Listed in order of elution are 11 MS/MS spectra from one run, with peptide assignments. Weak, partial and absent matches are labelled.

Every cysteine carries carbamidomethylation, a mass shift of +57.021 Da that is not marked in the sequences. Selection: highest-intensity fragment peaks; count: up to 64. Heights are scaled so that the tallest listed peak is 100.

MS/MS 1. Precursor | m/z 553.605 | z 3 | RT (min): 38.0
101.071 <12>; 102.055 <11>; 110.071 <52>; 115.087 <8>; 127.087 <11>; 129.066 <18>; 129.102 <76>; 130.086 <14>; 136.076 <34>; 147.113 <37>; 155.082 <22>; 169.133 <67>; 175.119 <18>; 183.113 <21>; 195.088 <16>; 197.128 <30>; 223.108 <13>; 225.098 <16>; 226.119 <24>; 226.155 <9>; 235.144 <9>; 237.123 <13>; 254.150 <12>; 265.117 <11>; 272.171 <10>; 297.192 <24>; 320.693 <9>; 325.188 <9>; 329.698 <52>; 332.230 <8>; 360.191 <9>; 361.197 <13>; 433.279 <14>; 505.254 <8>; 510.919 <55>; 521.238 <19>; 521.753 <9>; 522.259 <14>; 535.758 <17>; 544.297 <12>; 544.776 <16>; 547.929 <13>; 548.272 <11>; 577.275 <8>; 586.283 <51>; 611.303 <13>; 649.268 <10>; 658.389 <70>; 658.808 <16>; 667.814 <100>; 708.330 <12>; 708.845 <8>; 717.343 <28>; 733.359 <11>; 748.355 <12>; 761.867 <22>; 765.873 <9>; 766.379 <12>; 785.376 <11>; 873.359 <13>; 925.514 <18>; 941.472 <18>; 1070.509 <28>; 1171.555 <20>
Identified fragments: y1 +K at 147.113; y3 +GK at 332.230; y4 +T at 433.279; y6 +PQ at 658.389; y6^2 at 329.698; y9 +N(-nh3)GE at 941.472; y10 +E at 1070.509; y10^2 at 535.758; y11 +T at 1171.555; y11^2 at 586.283; y12^2 +Y at 667.814; y13^2 +V at 717.343; y14^2 +P at 765.873; y14^3 at 510.919; b2 +AG at 129.066; b3 +P at 226.119; b4 +V at 325.188; y1-18 at 129.102; y1-17 at 130.086; y6-18^2 at 320.693; y11-18^2 at 577.275; y12-18^2 at 658.808; y15-18^2 at 785.376; a2 at 101.071; a4 at 297.192; prec-17^3 at 547.929; internal-GP-28 at 127.087; internal-GP at 155.082; internal-PV-28 at 169.133; internal-PV at 197.128; internal-YT-28 at 237.123; internal-GPV at 254.150; internal-YT at 265.117; internal-PVY at 360.191; immonium E at 102.055; immonium Y at 136.076; y14^2+i at 766.379
Top hit: AGPVYTEN(-nh3)GEPQTGKK (70%)

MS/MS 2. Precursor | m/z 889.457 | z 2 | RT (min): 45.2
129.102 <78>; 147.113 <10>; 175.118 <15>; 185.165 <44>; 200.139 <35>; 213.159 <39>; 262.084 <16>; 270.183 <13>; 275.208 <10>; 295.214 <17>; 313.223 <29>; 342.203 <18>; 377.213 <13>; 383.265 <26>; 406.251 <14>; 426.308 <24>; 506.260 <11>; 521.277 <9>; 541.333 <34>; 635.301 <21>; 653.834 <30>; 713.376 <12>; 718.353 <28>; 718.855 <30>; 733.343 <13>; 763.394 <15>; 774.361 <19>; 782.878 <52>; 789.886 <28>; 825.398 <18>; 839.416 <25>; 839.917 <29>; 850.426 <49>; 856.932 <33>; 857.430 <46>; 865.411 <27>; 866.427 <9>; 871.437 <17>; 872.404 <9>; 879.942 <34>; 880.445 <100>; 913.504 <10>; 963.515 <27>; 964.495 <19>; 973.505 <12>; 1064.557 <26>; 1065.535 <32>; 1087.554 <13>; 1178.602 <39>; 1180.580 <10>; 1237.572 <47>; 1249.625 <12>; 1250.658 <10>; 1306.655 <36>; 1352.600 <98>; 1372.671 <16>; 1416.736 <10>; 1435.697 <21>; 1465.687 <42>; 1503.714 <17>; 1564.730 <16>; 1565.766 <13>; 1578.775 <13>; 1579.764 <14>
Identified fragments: y1 +K at 147.113; y2 +K at 275.208; y3 +M at 406.251; y4 +D at 521.277; y8 at 865.411; y9 +V at 964.495; y10 +T at 1065.535; y12 +GD at 1237.572; y13 +N(deam) at 1352.600; y14 +L at 1465.687; y14^2 at 733.343; y15 +L at 1578.775; y15^2 at 789.886; b2 +AK at 200.139; b3 +L at 313.223; b4 +L at 426.308; b5 +N(deam) at 541.333; b7 +GD at 713.376; b9 +TV at 913.504; b14 at 1372.671; b15 +M at 1503.714; y1-18 at 129.102; b3-18 at 295.214; prec-18^2 at 880.445; internal-LLN(deam) at 342.203
Top hit: AKLLN(deam)GDTVGSAEDMKK (99%)
Matched intensity: 45% | Residues the ladder does not order: A1-K2, G6-D7, G10-E13

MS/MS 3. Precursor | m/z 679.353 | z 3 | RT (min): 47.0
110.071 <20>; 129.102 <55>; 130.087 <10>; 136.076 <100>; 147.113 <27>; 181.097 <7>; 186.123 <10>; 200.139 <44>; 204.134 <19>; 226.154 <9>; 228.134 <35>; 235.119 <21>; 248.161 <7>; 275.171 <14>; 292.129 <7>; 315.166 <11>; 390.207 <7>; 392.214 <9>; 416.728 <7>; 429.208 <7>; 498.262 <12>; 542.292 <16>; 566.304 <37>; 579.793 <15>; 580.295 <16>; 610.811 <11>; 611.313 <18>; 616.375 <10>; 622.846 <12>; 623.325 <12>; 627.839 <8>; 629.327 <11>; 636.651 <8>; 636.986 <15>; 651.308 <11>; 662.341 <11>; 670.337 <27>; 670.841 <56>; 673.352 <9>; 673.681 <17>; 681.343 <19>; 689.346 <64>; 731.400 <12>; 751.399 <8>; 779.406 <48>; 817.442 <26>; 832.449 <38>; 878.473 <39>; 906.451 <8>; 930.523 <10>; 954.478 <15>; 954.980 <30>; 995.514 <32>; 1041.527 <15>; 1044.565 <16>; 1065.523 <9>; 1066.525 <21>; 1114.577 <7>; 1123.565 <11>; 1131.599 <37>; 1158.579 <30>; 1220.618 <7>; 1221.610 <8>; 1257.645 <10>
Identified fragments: y1 +K at 147.113; y2 +G at 204.134; y3 +A at 275.171; y6 +KNV at 616.375; y7 +D at 731.400; y8 +T at 832.449; y8^2 at 416.728; y9 +Y at 995.514; y9^2 at 498.262; y10 +Y at 1158.579; y10^2 at 579.793; y11 +V at 1257.645; y11^2 at 629.327; y19^2 at 954.478; y19^3 at 636.651; b2 +KP at 226.154; b9 at 779.406; b9^2 at 390.207; b10 +V at 878.473; b11 +Y at 1041.527; y1-18 at 129.102; y1-17 at 130.087; y2-18 at 186.123; prec-18^3 at 673.352; prec-17^3 at 673.681; internal-AGV at 228.134; immonium Y at 136.076; y10^2+i at 580.295; y19^3+i at 636.986; y19^2+i at 954.980
Top hit: KPTD(-h2o)GAAGVVYYTDKNVAGK (50%) / KPT(-h2o)DGAAGVVYYTDKNVAGK (35%)

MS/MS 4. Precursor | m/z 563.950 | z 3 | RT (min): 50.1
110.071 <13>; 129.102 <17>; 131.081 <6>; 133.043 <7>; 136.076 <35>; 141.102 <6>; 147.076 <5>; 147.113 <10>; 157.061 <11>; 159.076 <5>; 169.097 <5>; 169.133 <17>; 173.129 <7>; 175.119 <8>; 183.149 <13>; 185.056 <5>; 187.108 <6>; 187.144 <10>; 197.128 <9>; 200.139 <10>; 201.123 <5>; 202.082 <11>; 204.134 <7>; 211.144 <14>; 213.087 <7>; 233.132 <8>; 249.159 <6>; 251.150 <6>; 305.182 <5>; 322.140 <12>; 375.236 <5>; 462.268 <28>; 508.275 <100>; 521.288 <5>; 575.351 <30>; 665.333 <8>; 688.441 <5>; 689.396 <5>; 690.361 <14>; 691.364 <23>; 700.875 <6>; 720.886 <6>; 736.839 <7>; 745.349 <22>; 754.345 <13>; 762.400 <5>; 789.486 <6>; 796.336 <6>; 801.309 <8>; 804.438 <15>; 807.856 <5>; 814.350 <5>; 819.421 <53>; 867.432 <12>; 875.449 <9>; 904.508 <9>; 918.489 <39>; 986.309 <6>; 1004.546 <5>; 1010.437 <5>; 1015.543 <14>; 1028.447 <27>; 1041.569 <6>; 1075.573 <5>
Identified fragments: y1 +R at 175.119; y6 at 689.396; y9 +TVD at 1004.546; y10 +A at 1075.573; y13^2 +PDI at 700.875; y3-17^2 at 200.139; b2-18 at 157.061; a2 at 147.076
Top hit: SSDPDIATVDTN(deam)GKIR (70%)

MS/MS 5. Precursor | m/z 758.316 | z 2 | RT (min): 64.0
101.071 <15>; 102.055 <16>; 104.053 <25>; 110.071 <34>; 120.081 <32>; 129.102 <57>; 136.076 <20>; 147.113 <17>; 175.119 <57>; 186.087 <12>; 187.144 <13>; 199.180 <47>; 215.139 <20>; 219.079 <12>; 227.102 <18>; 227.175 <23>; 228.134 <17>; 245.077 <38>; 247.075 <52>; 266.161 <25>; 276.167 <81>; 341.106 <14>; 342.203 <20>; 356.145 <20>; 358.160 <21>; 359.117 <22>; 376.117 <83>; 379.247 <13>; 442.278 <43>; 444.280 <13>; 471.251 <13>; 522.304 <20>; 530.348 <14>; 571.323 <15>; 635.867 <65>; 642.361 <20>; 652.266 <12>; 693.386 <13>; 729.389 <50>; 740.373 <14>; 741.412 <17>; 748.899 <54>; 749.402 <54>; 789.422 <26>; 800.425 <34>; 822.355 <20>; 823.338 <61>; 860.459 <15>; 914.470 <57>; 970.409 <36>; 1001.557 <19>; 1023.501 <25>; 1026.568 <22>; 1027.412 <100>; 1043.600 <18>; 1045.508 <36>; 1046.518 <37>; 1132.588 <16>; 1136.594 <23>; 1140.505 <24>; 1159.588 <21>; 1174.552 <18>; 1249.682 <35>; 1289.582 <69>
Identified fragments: y1 +R at 175.119; y2 +T at 276.167; y5 +CTN(deam) at 652.266; y7 +GN at 823.338; y8 +F at 970.409; y9 +G at 1027.412; y10 +L at 1140.505; b2 +MD at 247.075; b3 +E at 376.117; a2 at 219.079; internal-DEL at 358.160; immonium E at 102.055; immonium M at 104.053; immonium F at 120.081
Top hit: MDELGFGNCTN(deam)TR (95%)
Matched intensity: 31% | Residues the ladder does not order: M1-D2, G7-N8, C9-N11

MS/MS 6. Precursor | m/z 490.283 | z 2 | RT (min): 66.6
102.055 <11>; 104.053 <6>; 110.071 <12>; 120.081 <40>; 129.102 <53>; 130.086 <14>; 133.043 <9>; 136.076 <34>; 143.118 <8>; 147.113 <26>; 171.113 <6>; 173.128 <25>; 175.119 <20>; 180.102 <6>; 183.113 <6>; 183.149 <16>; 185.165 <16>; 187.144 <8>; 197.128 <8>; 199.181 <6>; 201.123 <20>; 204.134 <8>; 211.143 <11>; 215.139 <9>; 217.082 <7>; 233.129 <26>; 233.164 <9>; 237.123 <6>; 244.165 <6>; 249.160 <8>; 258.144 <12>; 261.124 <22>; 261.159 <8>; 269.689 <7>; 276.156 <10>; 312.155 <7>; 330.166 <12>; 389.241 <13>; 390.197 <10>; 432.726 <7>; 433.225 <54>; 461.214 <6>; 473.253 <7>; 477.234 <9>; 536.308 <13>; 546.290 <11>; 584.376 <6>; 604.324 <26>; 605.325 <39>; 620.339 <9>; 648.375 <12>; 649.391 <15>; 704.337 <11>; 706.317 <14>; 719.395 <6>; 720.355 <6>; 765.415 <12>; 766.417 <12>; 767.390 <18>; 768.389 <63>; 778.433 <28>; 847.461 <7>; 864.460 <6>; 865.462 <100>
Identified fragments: y1 +K at 147.113; y2 +E at 276.156; y3 +L at 389.241; y4 +F at 536.308; y5 +L at 649.391; y6 +E at 778.433; y7 +S at 865.462; b2 +IS at 201.123; b3 +E at 330.166; y1-18 at 129.102; y1-17 at 130.086; y2-18 at 258.144; y7-18 at 847.461; b2-18 at 183.113; b3-18 at 312.155; a2 at 173.128; internal-SELF at 477.234; immonium E at 102.055; immonium F at 120.081
Top hit: ISELFLEK via the M+1 peak (99%)
Matched intensity: 40% | Residues the ladder does not order: none

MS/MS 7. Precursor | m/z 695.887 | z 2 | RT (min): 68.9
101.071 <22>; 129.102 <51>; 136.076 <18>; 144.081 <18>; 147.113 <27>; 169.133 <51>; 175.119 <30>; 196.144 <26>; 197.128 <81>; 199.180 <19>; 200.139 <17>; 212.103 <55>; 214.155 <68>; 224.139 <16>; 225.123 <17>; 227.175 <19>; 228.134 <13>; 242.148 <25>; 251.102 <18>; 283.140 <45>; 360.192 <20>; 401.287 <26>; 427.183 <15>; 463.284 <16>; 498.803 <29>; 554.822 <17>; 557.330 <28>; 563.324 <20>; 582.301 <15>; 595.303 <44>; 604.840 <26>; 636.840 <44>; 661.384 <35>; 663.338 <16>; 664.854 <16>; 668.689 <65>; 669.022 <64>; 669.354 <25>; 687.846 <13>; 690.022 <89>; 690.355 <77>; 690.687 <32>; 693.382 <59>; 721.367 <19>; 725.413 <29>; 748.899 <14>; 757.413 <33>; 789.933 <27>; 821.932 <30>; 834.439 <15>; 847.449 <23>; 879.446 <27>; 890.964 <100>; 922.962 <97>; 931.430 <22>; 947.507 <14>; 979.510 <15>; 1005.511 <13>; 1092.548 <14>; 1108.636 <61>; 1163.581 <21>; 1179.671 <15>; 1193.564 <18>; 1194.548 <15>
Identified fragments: y1 +K at 147.113; y5 at 557.330; y10 at 1108.636; y10^2 at 554.822; y11 +A at 1179.671; b2 +PN at 212.103; b3 +A at 283.140; b7 at 721.367; b8 +L at 834.439; y1-18 at 129.102; y2-18 at 200.139
Top hit: PNAPLNNLPEIAK (80%)

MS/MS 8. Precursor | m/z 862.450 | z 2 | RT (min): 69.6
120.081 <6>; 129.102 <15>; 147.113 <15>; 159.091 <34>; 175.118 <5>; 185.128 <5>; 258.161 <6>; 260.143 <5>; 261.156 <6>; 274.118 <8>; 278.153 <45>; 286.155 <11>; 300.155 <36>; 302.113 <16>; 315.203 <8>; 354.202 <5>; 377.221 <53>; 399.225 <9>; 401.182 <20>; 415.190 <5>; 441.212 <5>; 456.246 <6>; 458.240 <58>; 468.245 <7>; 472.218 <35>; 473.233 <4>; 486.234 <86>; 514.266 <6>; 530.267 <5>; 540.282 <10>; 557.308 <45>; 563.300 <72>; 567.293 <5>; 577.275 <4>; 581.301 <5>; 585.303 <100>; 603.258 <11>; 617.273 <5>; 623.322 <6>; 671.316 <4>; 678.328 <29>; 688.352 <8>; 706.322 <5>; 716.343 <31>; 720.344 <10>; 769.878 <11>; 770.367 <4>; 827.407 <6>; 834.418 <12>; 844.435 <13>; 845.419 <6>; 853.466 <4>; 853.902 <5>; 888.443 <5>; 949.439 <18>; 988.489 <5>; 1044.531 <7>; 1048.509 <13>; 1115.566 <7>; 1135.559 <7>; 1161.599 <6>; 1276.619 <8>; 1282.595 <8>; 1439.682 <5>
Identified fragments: y1 +R at 175.118; y7 at 888.443; y9 +GV at 1044.531; y10 +A at 1115.566; y6-17 at 770.367; y9-17^2 at 514.266; immonium F at 120.081
Top hit: FFAELAGVTEPEEKR via the M+1 peak (35%)

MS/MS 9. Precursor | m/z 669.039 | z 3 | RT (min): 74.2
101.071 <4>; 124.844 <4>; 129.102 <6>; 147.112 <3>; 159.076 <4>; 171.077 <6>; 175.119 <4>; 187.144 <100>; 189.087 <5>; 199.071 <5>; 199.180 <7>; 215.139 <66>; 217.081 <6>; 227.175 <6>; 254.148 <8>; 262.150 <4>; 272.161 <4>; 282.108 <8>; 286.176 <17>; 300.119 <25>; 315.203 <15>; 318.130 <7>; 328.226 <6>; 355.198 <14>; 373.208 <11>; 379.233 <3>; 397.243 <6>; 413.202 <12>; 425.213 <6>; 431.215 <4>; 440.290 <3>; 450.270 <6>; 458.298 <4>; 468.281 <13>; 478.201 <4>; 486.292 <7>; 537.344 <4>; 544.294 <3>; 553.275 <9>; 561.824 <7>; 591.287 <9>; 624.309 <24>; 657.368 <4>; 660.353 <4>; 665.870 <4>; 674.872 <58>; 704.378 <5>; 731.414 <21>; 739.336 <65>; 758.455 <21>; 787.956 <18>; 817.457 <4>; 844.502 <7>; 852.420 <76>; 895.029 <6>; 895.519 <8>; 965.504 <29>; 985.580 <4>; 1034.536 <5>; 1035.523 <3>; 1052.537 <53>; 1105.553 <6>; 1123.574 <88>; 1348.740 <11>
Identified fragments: y1 +K at 147.112; y3 +PA at 315.203; y7 at 758.455; y9 +NI at 985.580; y10^2 +H at 561.824; y12 +PE at 1348.740; y12^2 at 674.872; y13^2 +I at 731.414; y14^2 +I at 787.956; y15^2 +I at 844.502; y16^2 +T at 895.029; b2 +N(deam)T at 217.081; b3 +T at 318.130; b4 +I at 431.215; b5 +I at 544.294; y1-18 at 129.102; y12-18^2 at 665.870; b2-18 at 199.071; b3-18 at 300.119; b4-18 at 413.202; a2 at 189.087; internal-PEHN at 478.201; internal-PEHNI at 591.287
Top hit: N(deam)TTIIIPEHNIPAFKPAK (98%)
Matched intensity: 27% | Residues the ladder does not order: N1-T2, P7-E8, N10-I11, P12-K15, P16-A17

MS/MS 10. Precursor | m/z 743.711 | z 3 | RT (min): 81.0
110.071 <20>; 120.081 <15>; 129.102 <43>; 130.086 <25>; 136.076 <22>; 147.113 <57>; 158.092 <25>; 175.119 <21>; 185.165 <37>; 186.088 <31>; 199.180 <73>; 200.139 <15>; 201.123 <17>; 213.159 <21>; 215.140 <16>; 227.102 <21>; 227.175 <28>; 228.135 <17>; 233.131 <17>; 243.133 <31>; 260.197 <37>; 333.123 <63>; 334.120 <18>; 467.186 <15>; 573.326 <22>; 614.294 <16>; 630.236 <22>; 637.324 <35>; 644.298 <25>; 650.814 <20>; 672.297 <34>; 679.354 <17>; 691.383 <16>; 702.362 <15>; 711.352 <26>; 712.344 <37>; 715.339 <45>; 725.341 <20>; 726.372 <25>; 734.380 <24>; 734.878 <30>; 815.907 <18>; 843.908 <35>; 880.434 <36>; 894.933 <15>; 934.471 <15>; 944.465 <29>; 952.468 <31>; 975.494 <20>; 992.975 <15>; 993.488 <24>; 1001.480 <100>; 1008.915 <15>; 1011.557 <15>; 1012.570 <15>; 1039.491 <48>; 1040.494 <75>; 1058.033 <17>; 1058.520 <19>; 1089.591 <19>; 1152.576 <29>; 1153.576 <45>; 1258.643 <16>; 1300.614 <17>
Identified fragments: y1 +K at 147.113; y2 +L at 260.197; y5 +PES at 573.326; y14^2 at 815.907; y15^2 +E at 880.434; y16^2 +Q at 944.465; y17^2 +N at 1001.480; y18^2 +I at 1058.033; b2 +II at 227.175; y1-18 at 129.102; y1-17 at 130.086; y17-17^2 at 992.975; a2 at 199.180
Top hit: IINQEEVAREMNDLPESLK via the M+1 peak (90%)
Matched intensity: 28% | Residues the ladder does not order: E6-L14, P15-S17

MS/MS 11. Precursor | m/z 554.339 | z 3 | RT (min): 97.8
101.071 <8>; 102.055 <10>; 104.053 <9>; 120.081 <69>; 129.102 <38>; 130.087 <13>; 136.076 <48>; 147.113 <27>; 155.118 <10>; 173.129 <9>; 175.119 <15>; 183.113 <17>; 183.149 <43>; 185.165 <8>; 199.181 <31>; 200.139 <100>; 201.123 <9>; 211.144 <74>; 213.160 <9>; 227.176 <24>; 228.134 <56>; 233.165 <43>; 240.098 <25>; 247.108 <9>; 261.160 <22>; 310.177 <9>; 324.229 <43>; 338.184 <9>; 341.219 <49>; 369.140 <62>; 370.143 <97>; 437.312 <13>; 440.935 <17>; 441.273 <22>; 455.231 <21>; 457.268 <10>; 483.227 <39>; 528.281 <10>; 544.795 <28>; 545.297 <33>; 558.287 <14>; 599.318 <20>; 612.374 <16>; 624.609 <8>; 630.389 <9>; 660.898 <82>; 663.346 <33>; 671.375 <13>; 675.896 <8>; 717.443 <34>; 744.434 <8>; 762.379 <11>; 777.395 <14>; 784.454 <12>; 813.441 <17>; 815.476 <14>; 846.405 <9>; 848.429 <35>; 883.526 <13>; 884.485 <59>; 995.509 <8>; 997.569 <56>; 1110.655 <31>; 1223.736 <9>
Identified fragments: y1 +K at 147.113; y8 at 813.441; y9 +A at 884.485; y10 +I at 997.569; y11 +I at 1110.655; y12 +L at 1223.736; y12^2 at 612.374; y13^2 +P at 660.898; y13^3 at 440.935; y14^2 +L at 717.443; b2 +NL at 228.134; b3 +L at 341.219; y1-18 at 129.102; y1-17 at 130.087; a2 at 200.139; internal-LLP at 324.229; internal-LLPL at 437.312; y13^3+i at 441.273
Top hit: NLLPLIIAN(-nh3)GGVDKIK (65%)

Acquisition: Protease for the digest: trypsin. Note that the data were acquired on Orbitrap Exploris 480 with HCD fragmentation.